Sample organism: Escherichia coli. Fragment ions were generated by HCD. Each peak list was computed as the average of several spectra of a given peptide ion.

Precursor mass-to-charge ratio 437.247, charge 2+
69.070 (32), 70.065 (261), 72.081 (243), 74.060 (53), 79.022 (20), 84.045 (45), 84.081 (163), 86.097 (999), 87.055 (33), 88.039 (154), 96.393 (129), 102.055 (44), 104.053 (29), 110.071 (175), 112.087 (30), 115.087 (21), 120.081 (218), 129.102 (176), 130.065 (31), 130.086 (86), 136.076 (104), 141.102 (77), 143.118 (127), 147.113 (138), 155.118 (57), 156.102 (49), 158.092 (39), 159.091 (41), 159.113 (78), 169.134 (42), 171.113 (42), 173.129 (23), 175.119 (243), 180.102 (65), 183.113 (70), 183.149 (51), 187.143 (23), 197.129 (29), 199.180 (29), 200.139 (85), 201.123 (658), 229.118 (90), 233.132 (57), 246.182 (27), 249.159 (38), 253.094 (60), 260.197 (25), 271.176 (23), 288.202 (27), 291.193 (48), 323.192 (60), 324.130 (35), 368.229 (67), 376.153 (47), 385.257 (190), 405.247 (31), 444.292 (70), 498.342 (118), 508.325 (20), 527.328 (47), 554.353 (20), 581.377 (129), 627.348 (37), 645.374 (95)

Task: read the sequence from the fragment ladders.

Precursor (2+) at m/z 437.247: neutral mass 872.479 Da.

y ladder, starting at 19.018 for water plus a proton, read from the C-terminus:
y1 175.119: +156.101 = R
y2 288.202: +113.083 = L/I
y3 385.257: +97.055 = P
y4 498.342: +113.085 = L/I
y5 645.374: +147.032 = M(+15.99)
Going from the last y ion to the whole peptide (MH+): 228.11 = a gap that could be D + L/I, or E + V, or M + P

Beginning at a proton (1.007), read the b ions from the N-terminus:
b2 229.118: +228.111 = a gap that could be D + L/I, or E + V, or M + P
b3 376.153: +147.035 = M(+15.99)

So far the sequence reads <gap 228.111>M[Oxidation]LPLR, with masses in place of the unread parts. Any L could be I.

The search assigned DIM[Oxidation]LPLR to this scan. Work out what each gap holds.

228.111: DI, 228.111 by calculation
Its calculated mass is 872.479 Da, and the precursor gives 872.479.

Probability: 99%
Peak annotations: 70.065 = immonium P; 86.097 = immonium L/I; 88.039 = a1; 104.053 = immonium M; 112.087 = immonium R-NH3; 158.092 = y1-NH3; 175.119 = y1; 201.123 = a2; 229.118 = b2; 271.176 = y2-NH3; 288.202 = y2; 291.193 = y5-CH4SO^2; 323.192 = y5^2; 368.229 = y3-NH3; 376.153 = b3; 385.257 = y3; 405.247 = prec-CH4SO^2; 498.342 = y4; 581.377 = y5-CH4SO; 645.374 = y5